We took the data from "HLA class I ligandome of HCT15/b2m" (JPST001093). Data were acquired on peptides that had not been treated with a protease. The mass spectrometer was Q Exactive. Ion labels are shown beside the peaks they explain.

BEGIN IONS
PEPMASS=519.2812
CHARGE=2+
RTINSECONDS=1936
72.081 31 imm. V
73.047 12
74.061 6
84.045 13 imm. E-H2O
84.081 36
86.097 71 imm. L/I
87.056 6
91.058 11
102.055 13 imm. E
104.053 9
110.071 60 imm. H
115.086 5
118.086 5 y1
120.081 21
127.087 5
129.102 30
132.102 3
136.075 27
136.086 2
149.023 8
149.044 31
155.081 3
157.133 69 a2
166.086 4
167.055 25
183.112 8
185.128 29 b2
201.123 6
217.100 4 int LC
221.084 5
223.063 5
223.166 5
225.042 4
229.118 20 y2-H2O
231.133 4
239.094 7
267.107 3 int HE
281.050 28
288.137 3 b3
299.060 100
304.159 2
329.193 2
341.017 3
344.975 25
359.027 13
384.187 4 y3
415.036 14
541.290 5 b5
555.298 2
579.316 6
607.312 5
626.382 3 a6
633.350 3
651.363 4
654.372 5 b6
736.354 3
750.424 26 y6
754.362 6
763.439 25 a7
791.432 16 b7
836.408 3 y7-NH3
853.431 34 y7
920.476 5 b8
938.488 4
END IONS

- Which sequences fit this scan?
  ALCPRIHEV (99%)